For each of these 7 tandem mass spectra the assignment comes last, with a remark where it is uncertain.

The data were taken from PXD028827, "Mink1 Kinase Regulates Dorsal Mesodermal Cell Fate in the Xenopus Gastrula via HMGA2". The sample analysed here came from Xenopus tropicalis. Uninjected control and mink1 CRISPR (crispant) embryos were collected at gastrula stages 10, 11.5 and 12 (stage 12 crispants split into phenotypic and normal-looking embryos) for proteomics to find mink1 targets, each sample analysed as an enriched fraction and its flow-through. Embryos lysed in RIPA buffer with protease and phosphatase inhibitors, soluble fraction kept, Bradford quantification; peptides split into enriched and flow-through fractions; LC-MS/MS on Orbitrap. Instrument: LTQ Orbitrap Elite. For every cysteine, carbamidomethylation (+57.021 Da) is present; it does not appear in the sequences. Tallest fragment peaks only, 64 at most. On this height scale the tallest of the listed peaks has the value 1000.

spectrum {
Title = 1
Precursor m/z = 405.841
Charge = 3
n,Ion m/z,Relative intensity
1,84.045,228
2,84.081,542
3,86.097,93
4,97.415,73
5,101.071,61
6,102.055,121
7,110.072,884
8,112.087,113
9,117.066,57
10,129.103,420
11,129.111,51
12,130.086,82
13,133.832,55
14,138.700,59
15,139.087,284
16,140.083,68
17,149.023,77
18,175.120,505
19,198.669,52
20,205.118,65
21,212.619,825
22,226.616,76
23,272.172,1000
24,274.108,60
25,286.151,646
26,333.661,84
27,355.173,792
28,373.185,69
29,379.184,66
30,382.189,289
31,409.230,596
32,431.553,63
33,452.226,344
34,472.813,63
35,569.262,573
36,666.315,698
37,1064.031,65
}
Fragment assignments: 272.17 y2 | 110.07 H immonium | 355.17 b3-H3PO4 | 666.32 y5 | 286.15 b2 | 409.23 y3 | 569.26 y4 | 175.12 y1 | 452.23 b4-H3PO4 | 382.19 y6^2+ | 84.05 E-H2O immonium | 102.06 E immonium | 112.09 R-NH3 immonium | 333.66 y5^2+ | 226.62 b4-H3PO4^2+ | 373.19 precursor-H3PO4^3+ | 205.12 y3^2+ | 129.11 a1
Suggested sequence: RES(+79.97)PPCHPR (99%)

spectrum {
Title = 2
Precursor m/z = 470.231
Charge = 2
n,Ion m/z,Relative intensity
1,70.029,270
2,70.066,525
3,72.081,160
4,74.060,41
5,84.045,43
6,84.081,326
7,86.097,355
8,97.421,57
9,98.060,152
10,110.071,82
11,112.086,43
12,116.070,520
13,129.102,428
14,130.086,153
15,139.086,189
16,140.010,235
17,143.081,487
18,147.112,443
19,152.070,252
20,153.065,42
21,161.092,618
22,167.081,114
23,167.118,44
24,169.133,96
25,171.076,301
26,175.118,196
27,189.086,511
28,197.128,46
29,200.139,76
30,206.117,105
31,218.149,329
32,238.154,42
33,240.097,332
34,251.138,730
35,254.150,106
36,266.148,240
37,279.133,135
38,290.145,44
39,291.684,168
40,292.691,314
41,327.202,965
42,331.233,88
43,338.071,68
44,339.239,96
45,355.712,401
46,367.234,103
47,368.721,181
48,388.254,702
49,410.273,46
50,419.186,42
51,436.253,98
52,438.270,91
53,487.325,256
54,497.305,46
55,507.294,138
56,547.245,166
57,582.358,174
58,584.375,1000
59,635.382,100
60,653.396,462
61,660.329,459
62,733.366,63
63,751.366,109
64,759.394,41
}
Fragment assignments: 584.38 y6 | 327.20 y7-H3PO4^2+ | 388.25 y4 | 161.09 a2 | 70.07 P immonium | 189.09 b2 | 653.40 y7-H3PO4 | 147.11 y1 | 129.10 y1-H2O | 86.10 L/I immonium | 218.15 y2 | 84.08 K-NH3 immonium | 292.69 y6^2+ | 171.08 b2-H2O | 487.33 y5 | 72.08 V immonium | 130.09 y1-NH3 | 751.37 y7 | 254.15 int PVG | 367.23 int PVGL | 169.13 int PV-CO | 438.27 int PVGLA | 331.23 y3 | 200.14 y2-H2O | 338.07 b3-H2O | 733.37 y7-H2O | 197.13 int PV | 74.06 T immonium
Suggested sequence: STS(+79.97)PVGLAK (99%)

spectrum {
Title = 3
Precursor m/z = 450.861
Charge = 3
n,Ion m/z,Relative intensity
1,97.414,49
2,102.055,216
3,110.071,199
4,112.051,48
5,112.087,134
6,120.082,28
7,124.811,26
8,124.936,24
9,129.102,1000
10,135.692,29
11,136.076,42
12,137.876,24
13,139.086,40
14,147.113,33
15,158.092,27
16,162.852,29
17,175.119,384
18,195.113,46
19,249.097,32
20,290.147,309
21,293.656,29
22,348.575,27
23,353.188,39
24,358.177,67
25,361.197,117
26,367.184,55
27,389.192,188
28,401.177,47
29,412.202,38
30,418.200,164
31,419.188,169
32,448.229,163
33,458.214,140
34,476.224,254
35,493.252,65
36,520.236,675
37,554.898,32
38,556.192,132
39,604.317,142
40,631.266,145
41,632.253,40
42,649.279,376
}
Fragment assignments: 520.24 y4 | 175.12 y1 | 649.28 y5 | 290.15 y2 | 476.22 b4-H3PO4 | 102.06 E immonium | 389.19 y6^2+ | 419.19 y3 | 418.20 precursor-H3PO4^3+ | 631.27 y5-H2O | 604.32 b5-H3PO4 | 112.09 R-NH3 immonium | 556.19 b4-H2O | 367.18 b6-H3PO4^2+ | 401.18 y3-H2O | 136.08 Y immonium | 632.25 y5-NH3 | 158.09 y1-NH3
Suggested sequence: RS(+79.97)YSKETEDR (75%); alternatively RSYS(+79.97)KETEDR (20%)

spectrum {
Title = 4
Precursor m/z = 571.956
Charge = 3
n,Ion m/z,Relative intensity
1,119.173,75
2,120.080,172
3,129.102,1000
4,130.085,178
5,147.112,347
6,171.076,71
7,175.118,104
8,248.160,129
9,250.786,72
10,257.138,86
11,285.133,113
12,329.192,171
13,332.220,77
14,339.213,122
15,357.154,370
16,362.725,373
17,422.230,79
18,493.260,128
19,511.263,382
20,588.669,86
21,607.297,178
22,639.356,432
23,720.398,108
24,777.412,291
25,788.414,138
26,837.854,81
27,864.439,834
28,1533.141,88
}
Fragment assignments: 129.10 y1-H2O | 864.44 y9 | 639.36 y13^2+ | 511.26 b5-H3PO4 | 147.11 y1 | 777.41 y8 | 607.30 y6 | 130.09 y1-NH3 | 248.16 y2 | 493.26 y5 | 339.21 b3-H3PO4 | 720.40 y7 | 422.23 y4
Suggested sequence: RLS(+79.97)GDKISGINASSTK (99%)

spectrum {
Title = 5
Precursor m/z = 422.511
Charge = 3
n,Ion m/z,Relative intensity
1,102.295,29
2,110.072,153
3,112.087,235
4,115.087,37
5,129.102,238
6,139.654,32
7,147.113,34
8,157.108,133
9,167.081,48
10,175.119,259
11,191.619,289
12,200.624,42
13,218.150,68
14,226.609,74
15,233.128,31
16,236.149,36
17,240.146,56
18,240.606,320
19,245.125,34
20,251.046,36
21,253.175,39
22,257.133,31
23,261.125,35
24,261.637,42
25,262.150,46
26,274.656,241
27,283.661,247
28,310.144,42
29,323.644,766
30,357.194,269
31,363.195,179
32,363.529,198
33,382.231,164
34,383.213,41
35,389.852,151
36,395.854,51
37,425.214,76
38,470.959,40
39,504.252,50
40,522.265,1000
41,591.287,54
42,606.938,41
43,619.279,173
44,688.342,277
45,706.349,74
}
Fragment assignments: 522.27 y4 | 323.64 b5-H3PO4^2+ | 240.61 b3^2+ | 191.62 b3-H3PO4^2+ | 688.34 y6-H3PO4 | 175.12 y1 | 112.09 R-NH3 immonium | 382.23 b3-H3PO4 | 389.85 precursor-H3PO4^3+ | 157.11 b2^2+ | 425.21 y3 | 240.15 b4-H3PO4^2+ | 591.29 y5-H3PO4 | 504.25 y4-H2O | 262.15 y2 | 261.64 y4^2+ | 261.13 int PY | 245.13 y2-NH3 | 233.13 int PY-CO
Suggested sequence: RRS(+79.97)PS(+79.97)PYSR (99%)

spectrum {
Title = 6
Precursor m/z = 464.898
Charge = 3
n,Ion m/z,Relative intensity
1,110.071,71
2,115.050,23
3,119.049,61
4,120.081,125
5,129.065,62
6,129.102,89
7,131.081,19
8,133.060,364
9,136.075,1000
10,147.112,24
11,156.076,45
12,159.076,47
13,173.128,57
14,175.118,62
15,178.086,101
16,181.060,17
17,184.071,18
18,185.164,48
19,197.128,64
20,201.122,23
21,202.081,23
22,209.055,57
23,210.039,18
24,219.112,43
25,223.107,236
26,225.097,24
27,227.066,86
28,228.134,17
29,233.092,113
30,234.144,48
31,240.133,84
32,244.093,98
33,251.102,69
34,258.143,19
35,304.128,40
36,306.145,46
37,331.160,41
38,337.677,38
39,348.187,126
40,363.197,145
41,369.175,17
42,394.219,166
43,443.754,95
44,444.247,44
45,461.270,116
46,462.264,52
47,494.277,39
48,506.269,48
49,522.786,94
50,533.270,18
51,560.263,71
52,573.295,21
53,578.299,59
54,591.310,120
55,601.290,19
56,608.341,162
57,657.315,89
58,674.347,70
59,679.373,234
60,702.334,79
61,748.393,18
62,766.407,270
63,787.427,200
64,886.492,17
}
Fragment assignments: -
Suggested sequence: none found

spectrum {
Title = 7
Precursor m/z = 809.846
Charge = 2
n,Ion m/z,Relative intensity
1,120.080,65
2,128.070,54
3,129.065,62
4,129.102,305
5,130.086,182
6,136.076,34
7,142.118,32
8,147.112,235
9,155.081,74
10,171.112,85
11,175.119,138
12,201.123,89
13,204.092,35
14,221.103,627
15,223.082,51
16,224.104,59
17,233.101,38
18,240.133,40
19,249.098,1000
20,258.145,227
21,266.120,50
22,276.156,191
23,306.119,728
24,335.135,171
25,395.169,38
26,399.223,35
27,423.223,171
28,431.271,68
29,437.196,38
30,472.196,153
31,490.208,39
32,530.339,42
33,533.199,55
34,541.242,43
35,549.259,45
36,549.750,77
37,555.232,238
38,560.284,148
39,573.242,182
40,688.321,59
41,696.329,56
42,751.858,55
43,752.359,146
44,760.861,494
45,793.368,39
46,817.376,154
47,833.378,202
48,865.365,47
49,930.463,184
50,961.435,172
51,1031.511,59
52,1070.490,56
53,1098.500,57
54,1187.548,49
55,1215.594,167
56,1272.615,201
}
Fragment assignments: 249.10 b2-H2O | 306.12 b3-H2O | 760.86 precursor-H3PO4^2+ | 129.10 y1-H2O | 147.11 y1 | 258.15 y2-H2O | 833.38 b8-H3PO4 | 276.16 y2 | 930.46 y7 | 130.09 y1-NH3 | 961.44 b9-H3PO4 | 423.22 y3 | 817.38 y6 | 560.28 y4 | 549.75 b10-H3PO4^2+ | 155.08 int GP | 120.08 F immonium | 1031.51 y8 | 1098.50 b10-H3PO4 | 696.33 y12-H3PO4^2+ | 266.12 int QH | 490.21 b5-H3PO4 | 395.17 int EQH
Suggested sequence: Q(+0.98)HGPS(+79.97)TLEQHFEK (95%)